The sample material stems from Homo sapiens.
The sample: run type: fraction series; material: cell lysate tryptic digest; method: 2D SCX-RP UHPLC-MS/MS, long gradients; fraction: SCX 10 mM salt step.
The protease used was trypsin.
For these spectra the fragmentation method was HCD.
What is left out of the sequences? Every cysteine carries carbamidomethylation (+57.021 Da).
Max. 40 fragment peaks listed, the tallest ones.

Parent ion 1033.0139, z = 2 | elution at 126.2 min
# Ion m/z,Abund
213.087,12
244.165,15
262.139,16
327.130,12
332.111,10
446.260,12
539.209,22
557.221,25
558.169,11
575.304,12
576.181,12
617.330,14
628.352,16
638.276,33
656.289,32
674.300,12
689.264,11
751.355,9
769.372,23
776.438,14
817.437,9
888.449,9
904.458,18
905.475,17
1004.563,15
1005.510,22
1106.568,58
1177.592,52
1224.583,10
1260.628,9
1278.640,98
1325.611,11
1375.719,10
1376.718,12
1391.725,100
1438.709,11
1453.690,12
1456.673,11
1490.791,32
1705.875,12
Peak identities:
m/z 213.09: b2-H2O
m/z 262.14: y2
m/z 446.26: y4
m/z 557.22: b6-H2O
m/z 575.30: y5
m/z 656.29: b7-H2O
m/z 674.30: b7
m/z 769.37: b8-H2O
m/z 817.44: y7
m/z 904.46: y8
m/z 1005.51: y9
m/z 1106.57: y10
m/z 1177.59: y11
m/z 1260.63: y12-H2O
m/z 1278.64: y12
m/z 1391.73: y13
m/z 1490.79: y14
m/z 1705.88: y17
Shortlist:
- ETEGGTVLTATTSELEAIN[+0.9840]K (firm)
Formula: C86H145N21O37 | Mass error: +1.1 ppm | Cleavages seen: 12 of 19 | Protein match: Structural maintenance of chromosomes protein 3 (SMC3, Q9UQE7) | Taxon: Homo sapiens | Precursor neutral mass: 2064.013 Da | Stretches of unproven order: E1-E3, G4-T6, E14-L15, A17-I18, N19-K20